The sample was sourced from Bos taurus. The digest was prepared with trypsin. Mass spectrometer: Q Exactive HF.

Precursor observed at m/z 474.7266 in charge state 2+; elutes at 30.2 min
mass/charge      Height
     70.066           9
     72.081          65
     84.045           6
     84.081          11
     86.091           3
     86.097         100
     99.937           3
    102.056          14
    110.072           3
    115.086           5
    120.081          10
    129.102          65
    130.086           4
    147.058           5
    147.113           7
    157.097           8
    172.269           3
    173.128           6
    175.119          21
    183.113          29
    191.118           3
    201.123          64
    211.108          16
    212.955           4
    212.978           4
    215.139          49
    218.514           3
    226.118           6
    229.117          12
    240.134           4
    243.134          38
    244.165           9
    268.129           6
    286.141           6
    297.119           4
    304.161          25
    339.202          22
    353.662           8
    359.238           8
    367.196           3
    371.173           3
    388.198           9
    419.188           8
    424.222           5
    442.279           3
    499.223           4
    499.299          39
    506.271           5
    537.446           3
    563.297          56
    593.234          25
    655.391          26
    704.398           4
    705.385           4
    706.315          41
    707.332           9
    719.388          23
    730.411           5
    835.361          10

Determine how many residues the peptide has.
Peptide length = 7 residues.

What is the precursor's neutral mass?
947.439 Da, calculated as (m/z − 1.00728) × 2.

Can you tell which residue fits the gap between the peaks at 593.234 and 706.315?
The match is leucine or isoleucine (L/I): gap 113.081, residue mass 113.084.

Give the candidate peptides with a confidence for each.
LELC[Propionamide]DER [99%]

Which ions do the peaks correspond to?
86.097 -> L/I immonium, 215.139 -> a2, 706.315 -> y5, 243.134 -> b2, 304.161 -> y2, 593.234 -> y4, 175.119 -> y1, 102.056 -> E immonium, 835.361 -> y6, 353.662 -> y5^2, 419.188 -> y3, 84.045 -> E-H2O immonium, 297.119 -> y4^2

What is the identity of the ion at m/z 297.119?
mz=297.119; ion=y4^2; description=the last 4 residues (CDER), charge 2+

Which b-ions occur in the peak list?
b2.

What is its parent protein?
Cytochrome b-c1 complex subunit 6, mitochondrial (UQCRH, P00126), residues 50 to 56; the same sequence is also encoded elsewhere (other genes: 1).

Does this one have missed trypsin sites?
No.